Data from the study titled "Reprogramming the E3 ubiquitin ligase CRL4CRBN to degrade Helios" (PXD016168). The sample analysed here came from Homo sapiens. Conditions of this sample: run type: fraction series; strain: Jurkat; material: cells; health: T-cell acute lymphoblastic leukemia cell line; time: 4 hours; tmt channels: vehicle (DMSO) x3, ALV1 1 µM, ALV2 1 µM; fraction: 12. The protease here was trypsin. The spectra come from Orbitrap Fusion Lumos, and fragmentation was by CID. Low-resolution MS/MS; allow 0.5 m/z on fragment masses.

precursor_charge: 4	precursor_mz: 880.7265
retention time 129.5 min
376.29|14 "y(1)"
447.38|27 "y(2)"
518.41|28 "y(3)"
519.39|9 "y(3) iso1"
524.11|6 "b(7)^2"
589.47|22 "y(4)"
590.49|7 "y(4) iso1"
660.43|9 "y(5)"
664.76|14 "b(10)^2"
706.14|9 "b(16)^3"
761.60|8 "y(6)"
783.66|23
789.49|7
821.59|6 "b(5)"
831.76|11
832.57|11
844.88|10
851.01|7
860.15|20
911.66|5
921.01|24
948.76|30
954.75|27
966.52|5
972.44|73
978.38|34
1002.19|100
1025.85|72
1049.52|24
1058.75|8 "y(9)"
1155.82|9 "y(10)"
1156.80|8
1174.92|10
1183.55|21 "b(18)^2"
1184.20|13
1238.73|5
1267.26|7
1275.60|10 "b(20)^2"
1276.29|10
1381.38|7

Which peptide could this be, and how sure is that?
#1 [TMT6plex]-QHQPTPQPALPYNHIYSYPSPITAAAAK[TMT6plex] (confidence 0.99)